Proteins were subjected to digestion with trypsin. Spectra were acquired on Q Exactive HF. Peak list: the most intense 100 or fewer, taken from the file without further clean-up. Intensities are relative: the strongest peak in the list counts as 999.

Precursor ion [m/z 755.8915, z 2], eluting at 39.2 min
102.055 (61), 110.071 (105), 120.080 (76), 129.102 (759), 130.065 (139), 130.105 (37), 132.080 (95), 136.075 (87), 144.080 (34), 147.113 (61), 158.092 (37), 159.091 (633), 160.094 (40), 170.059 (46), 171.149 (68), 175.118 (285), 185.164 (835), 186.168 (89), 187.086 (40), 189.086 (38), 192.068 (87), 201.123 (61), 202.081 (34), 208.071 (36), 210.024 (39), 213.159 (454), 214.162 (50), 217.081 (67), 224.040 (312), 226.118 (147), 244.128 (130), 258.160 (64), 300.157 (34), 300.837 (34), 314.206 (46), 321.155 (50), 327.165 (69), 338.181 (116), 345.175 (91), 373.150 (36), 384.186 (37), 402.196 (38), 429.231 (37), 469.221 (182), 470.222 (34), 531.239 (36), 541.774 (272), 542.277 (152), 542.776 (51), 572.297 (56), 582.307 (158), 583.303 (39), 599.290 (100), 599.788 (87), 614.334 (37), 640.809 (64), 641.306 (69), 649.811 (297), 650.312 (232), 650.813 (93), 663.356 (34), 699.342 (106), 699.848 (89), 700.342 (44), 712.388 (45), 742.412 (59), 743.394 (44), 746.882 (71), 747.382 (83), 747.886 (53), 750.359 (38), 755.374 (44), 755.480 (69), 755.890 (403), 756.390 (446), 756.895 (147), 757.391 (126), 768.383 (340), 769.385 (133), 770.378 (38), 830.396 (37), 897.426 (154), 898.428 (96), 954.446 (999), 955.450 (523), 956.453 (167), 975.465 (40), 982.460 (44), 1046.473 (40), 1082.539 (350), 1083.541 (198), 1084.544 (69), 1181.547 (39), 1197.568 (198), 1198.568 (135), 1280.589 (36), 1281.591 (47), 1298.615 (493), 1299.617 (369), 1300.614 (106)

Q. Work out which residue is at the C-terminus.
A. Arginine, i.e. R.

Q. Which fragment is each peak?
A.
  175.118 y1 +R
  338.181 y2 +Y
  469.221 y3 +M
  582.307 y4 +L
  768.383 y5 +W
  897.426 y6 +E
  954.446 y7 +G
  1082.539 y8 +K
  541.774 y8++
  1197.568 y9 +D
  599.290 y9++
  1298.615 y10 +T
  649.811 y10++
  699.342 y11++ +V
  213.159 b2 +LV
  314.206 b3 +T
  429.231 b4 +D
  743.394 b7 +KGE
  158.092 y1-NH3
  321.155 y2-NH3
  1281.591 y10-NH3
  640.809 y10-H2O++
  185.164 a2
  746.882 p-H2O++
  755.890 p++
  189.086 int. TD-CO
  201.123 int. VT
  217.081 int. TD
  244.128 int. DK
  327.165 int. TDK-H2O
  345.175 int. TDK
  373.150 int. GEW
  402.196 int. TDKG
  102.055 E immonium
  136.075 Y immonium
  159.091 W immonium
  160.094 W immonium isotope
  186.168 a2 isotope
  214.162 b2 isotope
  470.222 y3 isotope
  542.277 y8++ isotope
  542.776 y8++ 2nd isotope
  599.788 y9++ isotope
  641.306 y10-H2O++ isotope
  650.312 y10++ isotope
  650.813 y10++ 2nd isotope
  699.848 y11++ isotope
  747.382 p-H2O++ isotope
  747.886 p-H2O++ 2nd isotope
  756.390 p++ isotope
  756.895 p++ 2nd isotope
  757.391 p++ 3rd isotope
  769.385 y5 isotope
  898.428 y6 isotope
  955.450 y7 isotope
  956.453 y7 2nd isotope
  1083.541 y8 isotope
  1084.544 y8 2nd isotope
  1198.568 y9 isotope
  1299.617 y10 isotope
  1300.614 y10 2nd isotope

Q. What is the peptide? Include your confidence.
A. LVTDKGEWLMYR
Reliability: 99%
Competing matches: nothing close

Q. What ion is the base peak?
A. m/z 954.446 is assigned as y7, that is, the last 7 residues (GEWLMYR), charge 1+.